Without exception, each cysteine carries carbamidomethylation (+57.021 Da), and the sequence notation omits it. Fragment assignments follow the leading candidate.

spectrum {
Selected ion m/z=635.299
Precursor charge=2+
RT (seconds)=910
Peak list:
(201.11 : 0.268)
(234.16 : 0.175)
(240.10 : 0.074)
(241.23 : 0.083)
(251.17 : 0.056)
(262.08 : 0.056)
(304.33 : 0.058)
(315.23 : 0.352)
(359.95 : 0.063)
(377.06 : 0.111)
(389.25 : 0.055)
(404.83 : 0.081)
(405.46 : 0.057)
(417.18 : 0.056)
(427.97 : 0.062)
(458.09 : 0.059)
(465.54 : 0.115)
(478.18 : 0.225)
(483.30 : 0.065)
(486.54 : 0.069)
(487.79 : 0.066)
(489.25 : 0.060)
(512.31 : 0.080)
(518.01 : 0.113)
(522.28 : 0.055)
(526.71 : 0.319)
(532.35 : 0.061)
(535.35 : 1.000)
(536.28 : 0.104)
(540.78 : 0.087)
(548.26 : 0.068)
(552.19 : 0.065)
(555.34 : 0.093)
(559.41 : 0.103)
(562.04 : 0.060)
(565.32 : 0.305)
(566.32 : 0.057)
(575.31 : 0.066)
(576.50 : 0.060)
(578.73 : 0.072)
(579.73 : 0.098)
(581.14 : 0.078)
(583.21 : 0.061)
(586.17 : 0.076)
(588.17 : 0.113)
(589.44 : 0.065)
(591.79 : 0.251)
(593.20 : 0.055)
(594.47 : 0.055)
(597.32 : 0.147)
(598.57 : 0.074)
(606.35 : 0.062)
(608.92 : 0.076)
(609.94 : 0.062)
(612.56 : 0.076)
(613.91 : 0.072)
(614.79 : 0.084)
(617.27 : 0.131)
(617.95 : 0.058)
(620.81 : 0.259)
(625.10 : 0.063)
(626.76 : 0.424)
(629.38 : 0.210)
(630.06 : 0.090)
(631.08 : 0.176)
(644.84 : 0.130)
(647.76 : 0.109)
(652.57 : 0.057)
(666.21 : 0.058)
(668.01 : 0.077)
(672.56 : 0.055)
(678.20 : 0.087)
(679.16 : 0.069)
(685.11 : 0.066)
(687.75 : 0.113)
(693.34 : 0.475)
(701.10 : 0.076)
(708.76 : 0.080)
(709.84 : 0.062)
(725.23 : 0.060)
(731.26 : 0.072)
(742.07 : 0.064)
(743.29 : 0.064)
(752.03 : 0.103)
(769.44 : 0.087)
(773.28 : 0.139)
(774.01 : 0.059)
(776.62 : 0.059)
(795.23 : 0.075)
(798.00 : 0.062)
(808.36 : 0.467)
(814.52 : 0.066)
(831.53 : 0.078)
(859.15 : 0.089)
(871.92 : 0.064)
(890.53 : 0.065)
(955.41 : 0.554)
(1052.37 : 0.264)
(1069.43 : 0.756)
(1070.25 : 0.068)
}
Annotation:
201.11 b2
315.23 b3
404.83 y6++
478.18 y7++
535.35 y8++
565.32 y4
566.32 y4 M+1
591.79 y9++
626.76 parent-H2O++
693.34 y5
808.36 y6
955.41 y7
1069.43 y8
1070.25 y8 M+1
Matches:
1) SINFDKCTER - 99%
Modified residues: only the fixed ones; Molecular formula: C52H84N16O19S; Calculated mass: 1268.5819 Da; Measured neutral mass: 1268.583 Da

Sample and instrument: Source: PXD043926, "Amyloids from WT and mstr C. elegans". Organism: Caenorhabditis elegans. Young adult worms homogenized in NP-40 lysis buffer, Benzonase-treated; insoluble pellet washed, amyloids recovered in water washes and salted out with 200 mM NaCl; trypsin and chymotrypsin digestion; Orbitrap Fusion Lumos LC-MS/MS. Sample conditions: strain: N2; genotype: wild type; material: whole worms; time: young adult; extract: amyloid enrichment (water-recovered, NaCl-precipitated insoluble fraction). enzyme=trypsin. The fragmentation method was HCD, and the measurements were made on Orbitrap Fusion Lumos. Low-resolution MS/MS; allow 0.5 m/z on fragment masses.